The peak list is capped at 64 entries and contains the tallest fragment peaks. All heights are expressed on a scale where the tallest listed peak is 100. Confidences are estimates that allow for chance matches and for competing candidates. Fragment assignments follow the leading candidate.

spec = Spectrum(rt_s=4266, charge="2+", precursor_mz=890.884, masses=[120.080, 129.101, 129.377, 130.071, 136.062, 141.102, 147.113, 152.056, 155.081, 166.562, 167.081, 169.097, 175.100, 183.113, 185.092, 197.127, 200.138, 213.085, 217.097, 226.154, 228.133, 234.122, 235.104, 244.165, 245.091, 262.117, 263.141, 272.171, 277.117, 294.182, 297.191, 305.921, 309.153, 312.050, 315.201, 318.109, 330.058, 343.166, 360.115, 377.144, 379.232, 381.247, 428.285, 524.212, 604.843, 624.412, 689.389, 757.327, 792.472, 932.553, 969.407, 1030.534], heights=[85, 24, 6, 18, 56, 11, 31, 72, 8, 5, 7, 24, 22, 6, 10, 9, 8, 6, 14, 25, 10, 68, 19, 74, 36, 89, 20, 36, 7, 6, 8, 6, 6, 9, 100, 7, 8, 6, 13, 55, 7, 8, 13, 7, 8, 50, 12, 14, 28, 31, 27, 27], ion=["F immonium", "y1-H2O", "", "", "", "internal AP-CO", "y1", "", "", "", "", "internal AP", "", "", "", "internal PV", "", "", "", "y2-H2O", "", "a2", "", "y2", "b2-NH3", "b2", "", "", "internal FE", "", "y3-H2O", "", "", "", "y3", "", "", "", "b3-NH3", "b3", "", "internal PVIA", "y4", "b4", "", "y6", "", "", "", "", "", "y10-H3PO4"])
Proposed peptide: NFDFEGS(ph)LS(ph)PVIAPK
P(correct): 0.99
Also possible: none close
Theoretical neutral mass: 1779.7522 Da
Matched intensity: 60%
Bonds covered: 8 of 14
Taxon: Homo sapiens
Neutral mass: 1779.753 Da
Order not shown by the fragments: N1-F2, E5-S9, P10-V11

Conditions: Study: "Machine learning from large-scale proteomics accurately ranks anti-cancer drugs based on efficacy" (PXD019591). The sample was taken from Homo sapiens. Proteomic and phosphoproteomic profiling of a panel of AML, esophageal and hepatocellular carcinoma cell lines, each grown in three independent cultures, to train a machine learning model that ranks anti-cancer drugs by efficacy. Runs are basal profiles without drug treatment. Recorded for this sample: material: cancer cell line. Protease for the digest: trypsin. Instrument of acquisition: Q Exactive Plus.